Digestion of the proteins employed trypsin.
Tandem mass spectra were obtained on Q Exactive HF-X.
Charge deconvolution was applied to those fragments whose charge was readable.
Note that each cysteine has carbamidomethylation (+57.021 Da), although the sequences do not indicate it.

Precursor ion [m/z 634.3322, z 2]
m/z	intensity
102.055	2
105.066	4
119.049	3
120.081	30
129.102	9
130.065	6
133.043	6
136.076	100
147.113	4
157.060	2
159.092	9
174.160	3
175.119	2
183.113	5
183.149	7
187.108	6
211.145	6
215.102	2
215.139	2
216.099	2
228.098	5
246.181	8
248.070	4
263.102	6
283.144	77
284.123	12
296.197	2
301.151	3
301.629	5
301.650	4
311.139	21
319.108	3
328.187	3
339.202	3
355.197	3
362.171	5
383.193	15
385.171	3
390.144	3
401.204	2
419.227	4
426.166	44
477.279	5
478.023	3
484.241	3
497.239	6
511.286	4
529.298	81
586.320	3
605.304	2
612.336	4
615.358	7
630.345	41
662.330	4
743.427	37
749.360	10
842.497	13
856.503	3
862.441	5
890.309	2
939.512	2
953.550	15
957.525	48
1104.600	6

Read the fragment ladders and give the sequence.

Charge 2+ and m/z 634.3322 put the neutral mass of the precursor at 1266.650 Da.

y series, C-terminal end first, starting from the mass of water plus a proton (19.018):
y1 147.113: +128.095 = K
y2 246.181: +99.068 = V
y(n) 529.298: +283.117 = perhaps P + W (order unknown)
y(n) 630.345: +101.047 = T
y(n) 743.427: +113.082 = L/I
y(n) 842.497: +99.070 = V
y(n) 957.525: +115.028 = D
y(n) 1104.600: +147.075 = F
What is left from the last y ion to MH+: 163.06 = Y

b-ion ladder, read starting at the N-terminus, from a single proton (1.007):
b2 311.139: +310.132 = perhaps F + Y (order unknown)
b3 426.166: +115.027 = D

Reading, N- to C-terminus: YFDVLT{283.117}VK (unresolved stretches are given as masses). Leu and Ile weigh the same, so both are written L.

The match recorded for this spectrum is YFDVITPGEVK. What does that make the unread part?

Gap 283.117 -> PGE (283.117)
The peptide's calculated mass is 1266.650 Da.

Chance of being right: 99%
Fragment ions:
imm E: 102.06
imm F: 120.08
y1-H2O: 129.10
imm Y: 136.08
y1: 147.11
DV-CO internal: 187.11
DV internal: 215.10
IT internal: 215.14
y2: 246.18
FD internal: 263.10
a2: 283.14
PGE internal: 284.12
b2: 311.14
DVI internal: 328.19
FDV internal: 362.17
PGEV internal: 383.19
TPGE internal: 385.17
b3: 426.17
y5-H2O: 511.29
y5: 529.30
y6-H2O: 612.34
y6: 630.35
y7: 743.43
y8: 842.50
y9-H2O: 939.51
y9: 957.53
y10: 1104.60